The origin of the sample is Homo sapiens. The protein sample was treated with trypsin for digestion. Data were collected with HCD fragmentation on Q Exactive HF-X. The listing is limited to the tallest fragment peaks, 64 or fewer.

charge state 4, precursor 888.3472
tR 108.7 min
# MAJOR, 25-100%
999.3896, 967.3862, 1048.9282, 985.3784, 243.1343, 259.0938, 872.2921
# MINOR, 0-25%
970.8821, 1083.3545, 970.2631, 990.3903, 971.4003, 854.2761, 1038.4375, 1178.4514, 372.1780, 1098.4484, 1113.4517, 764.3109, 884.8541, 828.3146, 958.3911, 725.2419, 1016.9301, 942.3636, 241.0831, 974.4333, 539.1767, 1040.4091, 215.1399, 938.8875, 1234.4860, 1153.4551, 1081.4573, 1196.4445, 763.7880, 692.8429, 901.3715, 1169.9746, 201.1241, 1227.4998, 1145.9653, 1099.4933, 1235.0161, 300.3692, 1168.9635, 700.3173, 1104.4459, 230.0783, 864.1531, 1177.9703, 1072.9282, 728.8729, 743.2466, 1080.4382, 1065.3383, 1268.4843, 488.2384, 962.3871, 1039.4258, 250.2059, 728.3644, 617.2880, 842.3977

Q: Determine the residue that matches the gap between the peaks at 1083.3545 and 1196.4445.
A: The residue mass of leucine or isoleucine (L/I) is 113.0841, which matches the gap of 113.0900.

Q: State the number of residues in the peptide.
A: The peptide is 29 residues long.

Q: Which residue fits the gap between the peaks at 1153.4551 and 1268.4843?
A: gap=115.0292; residue=aspartate (D); residue mass=115.0269

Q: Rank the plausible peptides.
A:
1. EDNS[Phospho]EGEEILEEVGGDLEEEDDHHM[Oxidation]EFC[Carbamidomethyl]R[Label:13C(6)]	very strong

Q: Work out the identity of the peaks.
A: {"y16++": 999.39, "y16-CH4SO++": 967.39, "y17++": 1048.93, "b9-H3PO4+": 985.38, "int EI": 243.13, "int EE": 259.09, "b8-H3PO4+": 872.29, "y15++": 970.88, "b9+": 1083.35, "b8+": 970.26, "y16-H2O++": 990.39, "y7+": 1038.44, "int EEI": 372.18, "b10-H3PO4+": 1098.45, "y18++": 1113.45, "y5+": 764.31, "y13++": 884.85, "y12++": 828.31, "y17-CH4SO++": 1016.93, "y14++": 942.36, "int EE-H2O": 241.08, "y7-CH4SO+": 974.43, "y17-NH3++": 1040.41, "int EI-CO": 215.14, "y20++": 1234.49, "y8+": 1153.46, "b10+": 1196.44, "y11++": 763.79, "y6+": 901.37, "b11-H3PO4+": 1227.50, "y19-CH4SO++": 1145.97, "y19-H2O++": 1168.96, "y5-CH4SO+": 700.32, "y18-H2O++": 1104.45, "int DN": 230.08, "y19++": 1177.97, "b7-H3PO4+": 743.25, "b9-H2O+": 1065.34, "y9+": 1268.48, "y3+": 488.24, "y4+": 617.29}

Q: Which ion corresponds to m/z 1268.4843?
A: m/z 1268.4843, ion y9+, the last 9 residues (DDHHMEFCR), charge 1+.

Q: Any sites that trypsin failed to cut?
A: No site was missed.

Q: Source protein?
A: Chromodomain-helicase-DNA-binding protein 4 (CHD4, Q14839), residues 425 to 453.